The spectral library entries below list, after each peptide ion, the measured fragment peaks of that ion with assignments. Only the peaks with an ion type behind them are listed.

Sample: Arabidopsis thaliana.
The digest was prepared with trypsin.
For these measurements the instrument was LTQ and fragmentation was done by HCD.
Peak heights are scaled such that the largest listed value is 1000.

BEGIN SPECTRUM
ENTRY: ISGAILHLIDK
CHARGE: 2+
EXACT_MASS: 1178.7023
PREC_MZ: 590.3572
m/z intensity Ion
110.071 899 Imm-H
129.102 985 y1-H2O
130.086 634 y1-NH3
147.112 1000 y1
173.128 823 a2
201.123 837 b2
262.139 579 y2
329.181 499 b4
533.815 571 y10++
END SPECTRUM
Confidence in the match: near certain

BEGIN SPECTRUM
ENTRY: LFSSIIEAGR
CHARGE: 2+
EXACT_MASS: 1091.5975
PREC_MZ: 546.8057
m/z intensity Ion
120.081 1000 Imm-F
175.119 285 y1
233.164 598 a2
261.159 238 b2
303.176 147 y3
432.219 107 y4
745.421 138 y7
832.450 638 y8
979.520 108 y9
END SPECTRUM
Confidence in the match: near certain

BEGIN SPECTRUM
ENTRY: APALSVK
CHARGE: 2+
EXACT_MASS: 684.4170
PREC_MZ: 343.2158
m/z intensity Ion
129.102 664 y1-H2O
130.086 295 y1-NH3
141.102 431 a2
147.113 414 y1
169.097 312 b2
246.181 99 y2
307.697 1000 y6++
333.213 140 y3
446.297 166 y4
517.334 436 y5
614.391 169 y6
END SPECTRUM
Confidence in the match: near certain